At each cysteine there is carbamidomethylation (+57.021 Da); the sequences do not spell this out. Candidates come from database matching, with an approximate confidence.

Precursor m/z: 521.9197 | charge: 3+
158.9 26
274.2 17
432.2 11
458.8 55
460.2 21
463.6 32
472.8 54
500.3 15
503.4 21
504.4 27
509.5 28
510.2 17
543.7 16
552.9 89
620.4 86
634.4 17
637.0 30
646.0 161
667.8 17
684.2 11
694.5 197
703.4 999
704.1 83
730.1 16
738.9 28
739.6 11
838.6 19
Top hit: SADWSHFLTGSLDK (prob. 0.99)
Modified residues: none
Formula: C70H102N18O23
Monoisotopic mass: 1562.7365 Da
Precursor error: +0.5 ppm
Intensity explained: 80%
Order not fixed by the main ion series: H6-L8, T9-K14
Ions assigned: y6 = 620.4, y9^2+ +HFL = 509.5, y10^2+ +S = 552.9, y11^2+ +W = 646.0, y12^2+ +D = 703.4, y13^2+ +A = 738.9, b4 = 460.2, b8^2+ = 472.8, y11-H2O^2+ = 637.0, y12-H2O^2+ = 694.5

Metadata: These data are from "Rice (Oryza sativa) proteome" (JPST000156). The material is from Oryza sativa. Sample details: material: undifferentiated cultured cells; extract: tryptic digest. Peptides were generated by digestion with trypsin. Mass spectrometer used: LTQ Orbitrap. Fragment tolerance: 0.5 m/z.